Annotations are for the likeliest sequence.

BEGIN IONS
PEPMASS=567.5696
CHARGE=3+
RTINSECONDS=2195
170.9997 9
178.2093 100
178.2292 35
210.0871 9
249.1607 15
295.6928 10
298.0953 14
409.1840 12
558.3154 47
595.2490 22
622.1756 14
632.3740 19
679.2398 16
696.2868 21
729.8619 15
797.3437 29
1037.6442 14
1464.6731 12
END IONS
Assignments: y5 = 595.2490, y6 +T = 696.2868, y7 +T = 797.3437, b2 +C[+57.0215]H = 298.0953
Plausible peptides:
  C[+57.0215]HGC[+57.0215]FK[+114.0429]TTSDMSR | fairly confident, 90%
Modified residues: carbamidomethylation on C1, carbamidomethylation on C4 and a diglycine remnant of ubiquitin on K6
Calculated mass: 1699.6865 Da
Cleavages seen: 4 of 12
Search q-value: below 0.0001
Protein match: RNA-binding protein NOB1 (NOB1, Q9ULX3)
Residues: 270-282
Neutral mass: 1699.687 Da
Order taken from the database: C1-H2, G3-K6, S9-R13

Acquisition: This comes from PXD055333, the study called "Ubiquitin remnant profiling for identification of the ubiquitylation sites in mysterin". Sample species: Homo sapiens. Conditions of this sample: strain: HEK293T; material: cells; genotype: mysterin RING finger mutant (H4014N) overexpression; extract: K-ε-GG ubiquitin remnant peptide enrichment. The digest was prepared with trypsin. Instrument: Orbitrap Fusion Lumos, HCD.